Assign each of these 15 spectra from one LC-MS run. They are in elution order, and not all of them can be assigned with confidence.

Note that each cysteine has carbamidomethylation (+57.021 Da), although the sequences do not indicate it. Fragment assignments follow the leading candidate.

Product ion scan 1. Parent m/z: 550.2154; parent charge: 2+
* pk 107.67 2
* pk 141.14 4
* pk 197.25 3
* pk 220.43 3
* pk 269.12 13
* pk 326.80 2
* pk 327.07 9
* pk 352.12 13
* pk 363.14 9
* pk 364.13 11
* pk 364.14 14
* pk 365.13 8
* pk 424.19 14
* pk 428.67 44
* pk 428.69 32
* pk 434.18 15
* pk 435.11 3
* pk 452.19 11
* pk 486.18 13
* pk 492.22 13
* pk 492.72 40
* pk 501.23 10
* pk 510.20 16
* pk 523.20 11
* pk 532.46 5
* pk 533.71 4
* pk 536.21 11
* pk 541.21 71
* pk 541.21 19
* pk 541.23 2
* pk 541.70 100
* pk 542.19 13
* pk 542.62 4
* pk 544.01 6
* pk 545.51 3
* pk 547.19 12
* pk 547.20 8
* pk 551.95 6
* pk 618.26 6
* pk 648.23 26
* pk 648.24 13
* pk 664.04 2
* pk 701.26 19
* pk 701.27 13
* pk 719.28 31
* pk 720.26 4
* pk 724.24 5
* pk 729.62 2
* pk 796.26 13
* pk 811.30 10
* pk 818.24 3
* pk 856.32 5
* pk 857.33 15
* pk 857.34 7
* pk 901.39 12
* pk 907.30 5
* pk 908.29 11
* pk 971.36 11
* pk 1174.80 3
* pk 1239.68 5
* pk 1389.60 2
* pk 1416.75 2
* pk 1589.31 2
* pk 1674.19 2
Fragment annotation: 363.14 b3-18, 424.19 a4, 428.67 y6^2, 434.18 b4-18, 452.19 b4, 486.18 y7^2, 501.23 p-98^2, 536.21 b5-17, 541.21 p-18^2, 541.70 p-17^2, 547.19 y3, 648.24 y4, 701.26 y5-18, 719.28 y5, 796.26 b6, 856.32 y6, 907.30 b7-18, 908.29 b7-17, 971.36 y7
Candidate peptides:
1. QDHATY(+79.97)ER: 0.99

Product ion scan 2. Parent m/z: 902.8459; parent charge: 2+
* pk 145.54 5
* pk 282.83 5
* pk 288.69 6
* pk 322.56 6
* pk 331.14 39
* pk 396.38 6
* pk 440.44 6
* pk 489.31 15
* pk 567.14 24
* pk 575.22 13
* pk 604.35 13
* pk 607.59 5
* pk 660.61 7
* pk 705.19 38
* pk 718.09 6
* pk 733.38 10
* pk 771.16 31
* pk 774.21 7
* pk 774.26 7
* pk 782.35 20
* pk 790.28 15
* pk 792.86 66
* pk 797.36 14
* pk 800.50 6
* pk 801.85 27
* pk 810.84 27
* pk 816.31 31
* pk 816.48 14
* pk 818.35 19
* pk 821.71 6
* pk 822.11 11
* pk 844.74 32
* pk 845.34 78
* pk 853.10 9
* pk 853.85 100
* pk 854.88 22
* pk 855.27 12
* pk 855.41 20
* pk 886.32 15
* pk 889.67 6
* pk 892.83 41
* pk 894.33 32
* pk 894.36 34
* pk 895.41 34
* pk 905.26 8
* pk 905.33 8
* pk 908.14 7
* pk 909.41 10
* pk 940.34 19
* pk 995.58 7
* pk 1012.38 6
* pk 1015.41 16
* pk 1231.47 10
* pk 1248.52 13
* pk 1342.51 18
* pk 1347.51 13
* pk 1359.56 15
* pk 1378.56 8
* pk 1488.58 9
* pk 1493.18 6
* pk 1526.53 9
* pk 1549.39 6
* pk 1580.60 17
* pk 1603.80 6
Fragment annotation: 489.31 y4, 604.35 y5, 733.38 y6, 790.28 b7, 853.85 p-98^2, 894.33 p-17^2, 905.33 b8, 1015.41 y8, 1231.47 y10, 1248.52 y11-98
Candidate peptides:
1. NSQEDSEDS(+79.97)EDKDVK: 0.85

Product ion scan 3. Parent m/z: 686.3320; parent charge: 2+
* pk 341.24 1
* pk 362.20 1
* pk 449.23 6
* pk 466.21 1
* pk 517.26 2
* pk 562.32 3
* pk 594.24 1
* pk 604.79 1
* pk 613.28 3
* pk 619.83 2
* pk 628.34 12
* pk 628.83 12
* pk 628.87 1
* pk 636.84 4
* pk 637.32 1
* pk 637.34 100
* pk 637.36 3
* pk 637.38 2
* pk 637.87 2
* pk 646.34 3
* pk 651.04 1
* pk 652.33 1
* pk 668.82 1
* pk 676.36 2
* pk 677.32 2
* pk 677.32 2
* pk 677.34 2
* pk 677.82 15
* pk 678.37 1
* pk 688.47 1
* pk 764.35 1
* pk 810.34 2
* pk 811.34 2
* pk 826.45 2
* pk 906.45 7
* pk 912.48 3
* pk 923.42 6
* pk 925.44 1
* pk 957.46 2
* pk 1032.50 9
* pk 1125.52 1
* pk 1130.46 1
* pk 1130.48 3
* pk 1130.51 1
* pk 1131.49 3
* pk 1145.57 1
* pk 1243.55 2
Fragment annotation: 362.20 y3, 449.23 y4, 466.21 b4, 562.32 y5, 613.28 b11^2, 637.34 p-98^2, 676.36 y6, 677.32 p-18^2, 677.82 p-17^2, 810.34 b7, 906.45 y8, 912.48 b9-98, 923.42 b8, 1032.50 y10-98, 1130.48 y10, 1131.49 y10 iso1, 1145.57 y11-98, 1243.55 y11
Candidate peptides:
1. KIGS(+79.97)TENISNTK: 0.98

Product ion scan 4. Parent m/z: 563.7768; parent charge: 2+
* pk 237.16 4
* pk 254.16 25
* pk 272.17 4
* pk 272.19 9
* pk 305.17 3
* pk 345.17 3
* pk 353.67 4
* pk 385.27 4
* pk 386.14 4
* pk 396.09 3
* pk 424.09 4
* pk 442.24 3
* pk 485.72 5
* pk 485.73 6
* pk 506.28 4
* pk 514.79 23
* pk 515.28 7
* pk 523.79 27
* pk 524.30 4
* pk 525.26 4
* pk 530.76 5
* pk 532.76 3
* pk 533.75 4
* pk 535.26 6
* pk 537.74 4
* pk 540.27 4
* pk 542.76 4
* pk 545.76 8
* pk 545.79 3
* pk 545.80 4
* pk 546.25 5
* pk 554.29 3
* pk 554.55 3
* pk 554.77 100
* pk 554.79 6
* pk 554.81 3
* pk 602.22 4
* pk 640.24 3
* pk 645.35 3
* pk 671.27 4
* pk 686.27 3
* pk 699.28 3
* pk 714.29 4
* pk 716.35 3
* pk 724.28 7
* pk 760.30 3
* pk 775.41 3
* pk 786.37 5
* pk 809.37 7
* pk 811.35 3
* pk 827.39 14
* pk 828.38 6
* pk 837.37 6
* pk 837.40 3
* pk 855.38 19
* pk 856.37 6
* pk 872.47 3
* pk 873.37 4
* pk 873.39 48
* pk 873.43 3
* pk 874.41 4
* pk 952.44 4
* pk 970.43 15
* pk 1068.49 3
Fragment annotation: 254.16 b2, 272.17 y2, 442.24 b4, 485.72 y8^2, 514.79 p-98^2, 554.77 p-18^2, 699.28 int. PSTY(+79.97)GI, 724.28 b6-18, 786.37 y6, 837.37 b7-18, 855.38 b7, 856.37 y7-17, 873.39 y7, 952.44 b8, 970.43 y8
Candidate peptides:
1. RPSTY(+79.97)GIPR: 0.99

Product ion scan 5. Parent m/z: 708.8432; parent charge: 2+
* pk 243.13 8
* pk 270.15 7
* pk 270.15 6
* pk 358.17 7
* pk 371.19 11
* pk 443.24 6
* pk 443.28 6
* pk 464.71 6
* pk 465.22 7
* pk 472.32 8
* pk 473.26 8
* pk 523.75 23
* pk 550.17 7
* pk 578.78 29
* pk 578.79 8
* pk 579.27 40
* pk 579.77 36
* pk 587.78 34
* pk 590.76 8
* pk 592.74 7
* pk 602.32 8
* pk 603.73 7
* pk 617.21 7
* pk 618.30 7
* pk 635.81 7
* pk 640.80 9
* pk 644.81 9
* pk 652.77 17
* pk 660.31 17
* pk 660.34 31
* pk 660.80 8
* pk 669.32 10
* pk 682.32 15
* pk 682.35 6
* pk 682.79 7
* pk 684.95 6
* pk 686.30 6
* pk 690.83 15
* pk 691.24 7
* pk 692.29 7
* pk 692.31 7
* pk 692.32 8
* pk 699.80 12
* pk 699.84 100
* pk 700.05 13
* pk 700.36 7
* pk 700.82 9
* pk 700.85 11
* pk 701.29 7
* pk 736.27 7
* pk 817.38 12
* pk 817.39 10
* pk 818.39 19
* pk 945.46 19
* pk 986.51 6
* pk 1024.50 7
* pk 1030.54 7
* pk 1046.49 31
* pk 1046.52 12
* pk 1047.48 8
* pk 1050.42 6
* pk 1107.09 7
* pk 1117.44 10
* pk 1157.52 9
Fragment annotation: 358.17 int. QTQ, 371.19 b3, 464.71 y7-17^2, 465.22 y7-17^2 iso1, 523.75 y8^2, 578.78 y9-18^2, 579.27 y9-17^2, 587.78 y9^2, 635.81 y10-17^2, 699.84 p-18^2, 817.38 y6, 945.46 y7, 1046.49 y8, 1157.52 y9-17
Candidate peptides:
1. ELQTQY(+79.97)DALKK: 0.90

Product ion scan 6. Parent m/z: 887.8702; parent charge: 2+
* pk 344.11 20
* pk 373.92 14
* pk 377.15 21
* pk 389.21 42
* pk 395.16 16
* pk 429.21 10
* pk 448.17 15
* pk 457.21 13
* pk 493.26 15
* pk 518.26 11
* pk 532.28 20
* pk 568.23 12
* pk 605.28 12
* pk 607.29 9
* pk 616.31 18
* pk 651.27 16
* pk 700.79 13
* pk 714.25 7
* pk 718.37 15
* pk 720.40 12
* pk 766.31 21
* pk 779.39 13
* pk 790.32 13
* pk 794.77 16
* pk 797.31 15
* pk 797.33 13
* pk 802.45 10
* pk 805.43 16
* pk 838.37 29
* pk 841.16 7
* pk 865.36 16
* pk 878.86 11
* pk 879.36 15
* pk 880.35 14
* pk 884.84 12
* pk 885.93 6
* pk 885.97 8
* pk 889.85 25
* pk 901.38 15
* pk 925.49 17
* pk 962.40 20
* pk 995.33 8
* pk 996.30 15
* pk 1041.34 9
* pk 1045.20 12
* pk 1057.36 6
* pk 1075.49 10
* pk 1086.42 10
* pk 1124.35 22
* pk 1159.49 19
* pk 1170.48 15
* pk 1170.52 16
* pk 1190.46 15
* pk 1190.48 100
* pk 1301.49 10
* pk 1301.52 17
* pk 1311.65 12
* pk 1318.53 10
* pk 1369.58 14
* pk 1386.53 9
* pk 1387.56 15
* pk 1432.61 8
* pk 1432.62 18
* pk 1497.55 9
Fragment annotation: 389.21 y3, 457.21 b4, 518.26 y4, 568.23 b5-17, 605.28 y5, 718.37 y6, 797.31 b7-17, 878.86 p-18^2, 879.36 p-17^2, 1057.36 b8, 1190.48 y9, 1301.49 y10-17, 1318.53 y10, 1386.53 b11, 1497.55 b12-17
Candidate peptides:
1. NNDLQDNY(+79.97)LSEQNK: 0.90

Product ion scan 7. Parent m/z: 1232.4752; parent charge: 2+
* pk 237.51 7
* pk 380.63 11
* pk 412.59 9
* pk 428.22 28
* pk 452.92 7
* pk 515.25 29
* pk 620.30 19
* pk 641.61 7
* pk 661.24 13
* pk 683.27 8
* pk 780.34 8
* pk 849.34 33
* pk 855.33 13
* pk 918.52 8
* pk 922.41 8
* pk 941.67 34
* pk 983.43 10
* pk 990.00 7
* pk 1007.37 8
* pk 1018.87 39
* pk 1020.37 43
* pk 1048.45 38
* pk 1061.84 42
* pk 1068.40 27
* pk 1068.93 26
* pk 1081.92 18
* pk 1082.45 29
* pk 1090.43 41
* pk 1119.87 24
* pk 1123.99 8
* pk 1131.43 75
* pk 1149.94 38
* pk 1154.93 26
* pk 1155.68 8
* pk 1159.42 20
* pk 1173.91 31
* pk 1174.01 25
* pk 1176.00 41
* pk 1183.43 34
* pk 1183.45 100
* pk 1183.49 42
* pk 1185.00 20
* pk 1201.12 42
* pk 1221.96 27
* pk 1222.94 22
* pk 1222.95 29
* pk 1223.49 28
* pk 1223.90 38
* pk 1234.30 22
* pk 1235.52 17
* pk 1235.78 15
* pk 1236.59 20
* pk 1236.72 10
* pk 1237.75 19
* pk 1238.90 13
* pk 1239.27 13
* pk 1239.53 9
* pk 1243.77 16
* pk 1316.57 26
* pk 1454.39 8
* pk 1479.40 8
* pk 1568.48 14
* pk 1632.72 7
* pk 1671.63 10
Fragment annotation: 428.22 b4, 515.25 b5, 620.30 y5, 780.34 y6, 1018.87 y16^2, 1131.43 y18^2, 1183.49 p-98^2
Candidate peptides:
1. TTPQSEM(+15.99)GGY(+79.97)YCNVCDCVVK: 0.55
2. TTPQSEM(+15.99)GGYY(+79.97)CNVCDCVVK: 0.35
The peaks do not settle the modification site.

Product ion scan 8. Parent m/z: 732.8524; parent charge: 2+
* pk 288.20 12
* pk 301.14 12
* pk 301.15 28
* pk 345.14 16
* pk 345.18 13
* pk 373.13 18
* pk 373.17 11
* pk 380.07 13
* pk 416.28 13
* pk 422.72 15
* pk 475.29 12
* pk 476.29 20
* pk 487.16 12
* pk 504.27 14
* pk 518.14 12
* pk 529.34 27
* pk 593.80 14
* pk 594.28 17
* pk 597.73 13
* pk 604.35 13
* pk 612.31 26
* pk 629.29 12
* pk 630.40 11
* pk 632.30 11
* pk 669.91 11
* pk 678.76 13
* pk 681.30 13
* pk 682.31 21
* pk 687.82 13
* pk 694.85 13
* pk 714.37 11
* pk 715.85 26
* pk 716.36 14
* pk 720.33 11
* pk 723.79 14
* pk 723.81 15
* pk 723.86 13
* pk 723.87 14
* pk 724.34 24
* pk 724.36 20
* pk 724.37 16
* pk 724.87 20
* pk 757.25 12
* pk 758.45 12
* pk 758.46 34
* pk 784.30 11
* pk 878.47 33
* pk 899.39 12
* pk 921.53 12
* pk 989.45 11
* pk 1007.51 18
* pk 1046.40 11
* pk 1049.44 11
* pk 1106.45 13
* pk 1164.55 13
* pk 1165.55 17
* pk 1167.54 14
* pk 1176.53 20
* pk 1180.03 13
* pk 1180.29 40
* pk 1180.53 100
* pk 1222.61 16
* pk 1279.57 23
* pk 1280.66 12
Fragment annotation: 301.15 b3, 529.34 y5, 630.40 y6, 723.86 p-18^2, 724.34 p-17^2, 724.36 p-18^2 iso1, 758.45 y7, 1049.44 b8, 1106.45 b9, 1164.55 y9, 1165.55 y9 iso1, 1279.57 y10
Candidate peptides:
1. GKDYY(+79.97)QTLGLAR: 0.65
2. GKDY(+79.97)YQTLGLAR: 0.35
The peaks do not settle the modification site.

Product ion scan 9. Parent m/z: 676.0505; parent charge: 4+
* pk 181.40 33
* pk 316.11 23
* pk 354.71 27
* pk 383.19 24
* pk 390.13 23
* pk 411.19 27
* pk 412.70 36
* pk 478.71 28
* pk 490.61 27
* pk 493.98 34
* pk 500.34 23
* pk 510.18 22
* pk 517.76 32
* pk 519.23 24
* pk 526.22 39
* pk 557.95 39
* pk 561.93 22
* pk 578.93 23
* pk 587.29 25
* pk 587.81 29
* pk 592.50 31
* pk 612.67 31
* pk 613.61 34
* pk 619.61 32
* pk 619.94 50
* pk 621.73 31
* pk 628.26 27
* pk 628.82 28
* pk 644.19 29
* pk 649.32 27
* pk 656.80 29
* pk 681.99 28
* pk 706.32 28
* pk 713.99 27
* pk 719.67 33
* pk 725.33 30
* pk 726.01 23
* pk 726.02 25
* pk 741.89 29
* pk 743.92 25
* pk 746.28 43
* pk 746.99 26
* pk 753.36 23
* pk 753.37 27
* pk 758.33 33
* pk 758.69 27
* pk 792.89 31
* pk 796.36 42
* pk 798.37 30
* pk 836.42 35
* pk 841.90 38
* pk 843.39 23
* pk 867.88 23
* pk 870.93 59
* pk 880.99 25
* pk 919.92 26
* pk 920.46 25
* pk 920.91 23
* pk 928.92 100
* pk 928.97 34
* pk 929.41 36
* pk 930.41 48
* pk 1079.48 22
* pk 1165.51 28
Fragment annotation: 316.11 b3, 411.19 int. SSVH, 412.70 y7^2, 526.22 b5-18, 587.81 y11-98^2, 619.61 y17^3, 619.94 y17^3 iso1, 746.28 b7, 753.36 y6, 758.33 y21^3, 792.89 y15-98^2, 798.37 y14^2, 836.42 y16-98^2, 919.92 y17-18^2, 920.46 y8-17, 928.92 y17^2, 1079.48 y20^2
Candidate peptides:
1. EDALDDSVSSSSVHAS(+79.97)PLASS(+79.97)PVRK: 0.60
2. EDALDDSVSSSSVHAS(+79.97)PLAS(+79.97)SPVRK: 0.30
The peaks do not settle the modification site.

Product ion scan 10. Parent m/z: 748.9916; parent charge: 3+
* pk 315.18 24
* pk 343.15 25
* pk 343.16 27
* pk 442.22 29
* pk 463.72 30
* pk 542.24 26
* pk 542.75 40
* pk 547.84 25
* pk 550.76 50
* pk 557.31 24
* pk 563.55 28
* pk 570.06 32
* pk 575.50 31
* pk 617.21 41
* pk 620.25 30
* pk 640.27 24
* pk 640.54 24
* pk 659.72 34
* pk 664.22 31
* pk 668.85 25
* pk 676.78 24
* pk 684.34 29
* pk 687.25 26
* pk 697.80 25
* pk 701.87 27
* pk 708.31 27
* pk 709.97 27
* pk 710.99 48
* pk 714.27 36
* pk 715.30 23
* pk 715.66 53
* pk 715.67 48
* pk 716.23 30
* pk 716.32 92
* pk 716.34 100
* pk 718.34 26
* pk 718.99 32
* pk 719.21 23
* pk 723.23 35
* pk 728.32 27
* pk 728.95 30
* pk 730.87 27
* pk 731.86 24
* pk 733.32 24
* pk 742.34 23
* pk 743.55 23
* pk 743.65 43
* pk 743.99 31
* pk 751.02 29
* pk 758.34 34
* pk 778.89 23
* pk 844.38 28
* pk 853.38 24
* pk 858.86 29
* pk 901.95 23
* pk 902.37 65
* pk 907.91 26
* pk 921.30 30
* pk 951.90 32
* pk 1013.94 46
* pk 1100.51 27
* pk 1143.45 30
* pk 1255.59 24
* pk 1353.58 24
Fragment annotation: 343.16 b3, 442.22 b4, 542.24 y8^2, 550.76 y9-98^2, 716.34 p-98^3, 844.38 b15-98^2, 853.38 y14-98^2, 858.86 y13^2, 902.37 y14^2, 951.90 y15^2, 1100.51 y9-98
Candidate peptides:
1. DNLVSS(+79.97)IHTDDS(+79.97)LEVERR: 0.65
2. DNLVSSIHT(+79.97)DDS(+79.97)LEVERR: 0.10
3. DNLVS(+79.97)SIHTDDS(+79.97)LEVERR: 0.05
4. DNLVSS(+79.97)IHT(+79.97)DDSLEVERR: 0.05
The peaks do not settle the modification site.

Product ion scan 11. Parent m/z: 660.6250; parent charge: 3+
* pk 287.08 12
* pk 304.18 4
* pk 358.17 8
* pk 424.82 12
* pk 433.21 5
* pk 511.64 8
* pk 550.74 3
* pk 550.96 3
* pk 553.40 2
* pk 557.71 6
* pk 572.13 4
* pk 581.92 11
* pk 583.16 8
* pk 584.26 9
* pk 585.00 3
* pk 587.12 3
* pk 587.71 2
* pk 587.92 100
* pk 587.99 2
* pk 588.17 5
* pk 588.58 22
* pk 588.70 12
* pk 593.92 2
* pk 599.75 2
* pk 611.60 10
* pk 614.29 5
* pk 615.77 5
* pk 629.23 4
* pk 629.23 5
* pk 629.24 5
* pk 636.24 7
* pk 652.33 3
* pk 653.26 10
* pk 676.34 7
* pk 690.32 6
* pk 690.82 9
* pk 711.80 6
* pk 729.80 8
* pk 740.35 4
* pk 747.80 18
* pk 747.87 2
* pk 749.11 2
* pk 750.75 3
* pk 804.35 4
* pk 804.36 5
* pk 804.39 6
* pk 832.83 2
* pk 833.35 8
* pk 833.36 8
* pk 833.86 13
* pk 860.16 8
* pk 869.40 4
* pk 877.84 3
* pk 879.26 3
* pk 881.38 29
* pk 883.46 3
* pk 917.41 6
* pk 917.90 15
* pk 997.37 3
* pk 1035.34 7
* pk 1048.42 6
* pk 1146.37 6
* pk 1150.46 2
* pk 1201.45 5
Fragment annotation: 358.17 y6-18^2, 433.21 y3, 587.92 y15^3, 611.60 y16^3, 676.34 y5, 747.80 y12^2, 804.35 y13^2, 804.39 y7, 881.38 y15^2
Candidate peptides:
1. FAPGLSCVTY(+79.97)AGDKEER: 0.85

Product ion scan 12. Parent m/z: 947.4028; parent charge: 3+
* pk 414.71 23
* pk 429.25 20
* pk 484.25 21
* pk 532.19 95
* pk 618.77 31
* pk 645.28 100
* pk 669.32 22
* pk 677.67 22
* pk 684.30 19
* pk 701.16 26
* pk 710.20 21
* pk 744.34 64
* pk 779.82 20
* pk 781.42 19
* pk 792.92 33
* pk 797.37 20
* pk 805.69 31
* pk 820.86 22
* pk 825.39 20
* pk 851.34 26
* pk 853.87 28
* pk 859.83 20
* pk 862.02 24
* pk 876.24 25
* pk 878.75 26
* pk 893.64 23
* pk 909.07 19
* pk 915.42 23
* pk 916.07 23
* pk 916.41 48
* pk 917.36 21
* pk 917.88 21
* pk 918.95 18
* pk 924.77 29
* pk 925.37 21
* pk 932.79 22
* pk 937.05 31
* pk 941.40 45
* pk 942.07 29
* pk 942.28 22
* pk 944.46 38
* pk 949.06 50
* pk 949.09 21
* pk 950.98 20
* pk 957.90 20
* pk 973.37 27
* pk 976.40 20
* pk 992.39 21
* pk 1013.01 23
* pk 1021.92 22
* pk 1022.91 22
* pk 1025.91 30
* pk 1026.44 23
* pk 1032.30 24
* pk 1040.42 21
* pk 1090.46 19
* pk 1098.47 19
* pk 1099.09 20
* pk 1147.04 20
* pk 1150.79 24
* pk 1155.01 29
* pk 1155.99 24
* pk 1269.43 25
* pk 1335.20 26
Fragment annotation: 484.25 b4, 532.19 y3, 645.28 y4, 684.30 b12-17^2, 744.34 y5, 781.42 b7, 941.40 p-18^3, 944.46 y7, 973.37 y15^2, 992.39 b17^2, 1040.42 b18-17^2, 1098.47 b19^2, 1155.01 b20^2
Candidate peptides:
1. ERPTPSLNNNCTTS(+79.97)EDSLVLY(+79.97)NR: 0.45
2. ERPTPSLNNNCT(+79.97)TSEDSLVLY(+79.97)NR: 0.20
3. ERPTPSLNNNCTT(+79.97)SEDSLVLY(+79.97)NR: 0.20
4. ERPTPS(+79.97)LNNNCTTSEDSLVLY(+79.97)NR: 0.05
The peaks do not settle the modification site.

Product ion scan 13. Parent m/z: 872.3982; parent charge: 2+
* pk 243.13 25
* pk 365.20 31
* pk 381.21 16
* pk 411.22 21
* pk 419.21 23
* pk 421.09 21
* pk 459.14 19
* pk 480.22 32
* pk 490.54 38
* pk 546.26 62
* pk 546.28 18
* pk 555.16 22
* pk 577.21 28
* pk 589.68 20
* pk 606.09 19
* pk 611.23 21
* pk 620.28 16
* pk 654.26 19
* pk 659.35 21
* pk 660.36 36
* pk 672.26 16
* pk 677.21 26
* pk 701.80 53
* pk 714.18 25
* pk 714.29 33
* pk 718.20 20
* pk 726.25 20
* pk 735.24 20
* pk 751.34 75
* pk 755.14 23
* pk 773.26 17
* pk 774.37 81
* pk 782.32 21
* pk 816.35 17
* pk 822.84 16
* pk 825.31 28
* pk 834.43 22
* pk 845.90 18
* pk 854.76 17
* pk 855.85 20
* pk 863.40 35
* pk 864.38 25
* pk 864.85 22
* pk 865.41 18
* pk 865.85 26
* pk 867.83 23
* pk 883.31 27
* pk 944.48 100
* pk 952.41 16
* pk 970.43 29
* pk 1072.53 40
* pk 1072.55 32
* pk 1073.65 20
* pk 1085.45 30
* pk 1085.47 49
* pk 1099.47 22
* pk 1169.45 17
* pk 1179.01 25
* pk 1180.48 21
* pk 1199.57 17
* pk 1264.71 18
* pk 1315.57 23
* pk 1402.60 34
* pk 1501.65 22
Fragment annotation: 243.13 b2, 411.22 b4-18, 546.26 y4, 654.26 b5-18, 659.35 y5, 672.26 b5, 701.80 y11^2, 751.34 y12^2, 774.37 y6, 782.32 b6-18, 863.40 p-18^2, 944.48 y8, 952.41 b8-18, 970.43 b8, 1072.53 y9, 1085.45 b9, 1315.57 y10, 1402.60 y11, 1501.65 y12
Candidate peptides:
1. LEVSY(+79.97)QGLDIENQR: 0.99

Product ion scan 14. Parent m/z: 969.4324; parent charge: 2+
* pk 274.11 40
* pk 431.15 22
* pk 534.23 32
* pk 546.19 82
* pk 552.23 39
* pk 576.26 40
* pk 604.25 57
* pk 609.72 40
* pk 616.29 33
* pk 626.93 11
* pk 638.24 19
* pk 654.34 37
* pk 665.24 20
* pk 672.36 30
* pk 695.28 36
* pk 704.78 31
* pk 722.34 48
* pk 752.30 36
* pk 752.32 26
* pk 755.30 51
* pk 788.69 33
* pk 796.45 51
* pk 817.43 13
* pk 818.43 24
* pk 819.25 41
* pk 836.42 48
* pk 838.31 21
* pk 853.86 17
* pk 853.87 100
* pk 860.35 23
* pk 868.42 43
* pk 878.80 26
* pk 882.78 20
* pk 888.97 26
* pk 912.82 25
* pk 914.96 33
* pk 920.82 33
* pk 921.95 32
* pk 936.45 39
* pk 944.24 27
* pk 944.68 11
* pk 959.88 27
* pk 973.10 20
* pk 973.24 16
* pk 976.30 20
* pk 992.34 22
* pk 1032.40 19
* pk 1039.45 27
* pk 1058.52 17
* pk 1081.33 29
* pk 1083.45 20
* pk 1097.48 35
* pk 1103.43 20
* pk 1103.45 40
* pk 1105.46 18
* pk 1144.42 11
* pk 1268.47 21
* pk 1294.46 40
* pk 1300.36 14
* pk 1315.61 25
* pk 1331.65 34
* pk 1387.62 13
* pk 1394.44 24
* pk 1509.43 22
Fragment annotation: 552.23 b5, 722.34 b7, 755.30 y6, 1032.40 y8, 1103.45 y9
Candidate peptides:
1. YSDVSGLLANYTDPQS(+79.97)K: 0.60
2. YSDVSGLLANY(+79.97)TDPQSK: 0.20
3. YSDVSGLLANYT(+79.97)DPQSK: 0.10
The peaks do not settle the modification site.

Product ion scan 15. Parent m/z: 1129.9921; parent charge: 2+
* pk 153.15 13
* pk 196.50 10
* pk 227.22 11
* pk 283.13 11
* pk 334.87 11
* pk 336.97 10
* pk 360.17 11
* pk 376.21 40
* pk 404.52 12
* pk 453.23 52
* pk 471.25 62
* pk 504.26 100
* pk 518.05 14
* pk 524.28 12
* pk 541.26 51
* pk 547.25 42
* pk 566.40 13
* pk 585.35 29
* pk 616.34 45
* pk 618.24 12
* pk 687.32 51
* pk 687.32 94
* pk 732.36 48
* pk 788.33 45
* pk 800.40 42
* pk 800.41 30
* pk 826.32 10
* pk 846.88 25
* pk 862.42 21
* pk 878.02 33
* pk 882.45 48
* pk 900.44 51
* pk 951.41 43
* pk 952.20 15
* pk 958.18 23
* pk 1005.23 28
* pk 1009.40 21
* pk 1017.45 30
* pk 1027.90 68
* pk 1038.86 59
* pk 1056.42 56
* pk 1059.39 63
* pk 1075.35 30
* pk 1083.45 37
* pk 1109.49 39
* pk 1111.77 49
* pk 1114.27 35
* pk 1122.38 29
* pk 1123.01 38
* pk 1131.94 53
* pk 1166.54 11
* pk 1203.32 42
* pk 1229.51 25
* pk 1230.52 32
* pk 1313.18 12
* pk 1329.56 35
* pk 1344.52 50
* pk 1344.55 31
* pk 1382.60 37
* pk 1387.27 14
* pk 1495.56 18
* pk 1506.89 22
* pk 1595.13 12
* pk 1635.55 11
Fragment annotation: 453.23 b4-18, 471.25 b4, 616.34 y5, 687.32 b6, 800.40 b7, 951.41 y16^2, 1017.45 y8, 1109.49 b10-18, 1229.51 y10, 1329.56 b12, 1344.55 y11, 1382.60 b13-18
Candidate peptides:
1. ELDLSELDDPDSAY(+79.97)LQEAR: 0.98

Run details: Sample from Homo sapiens. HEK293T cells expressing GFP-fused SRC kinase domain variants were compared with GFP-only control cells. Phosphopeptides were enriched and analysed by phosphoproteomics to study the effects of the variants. Conditions of this sample: strain: HEK293T; material: cell lysate; extract: TiO2 phosphopeptide enrichment. Digested with trypsin.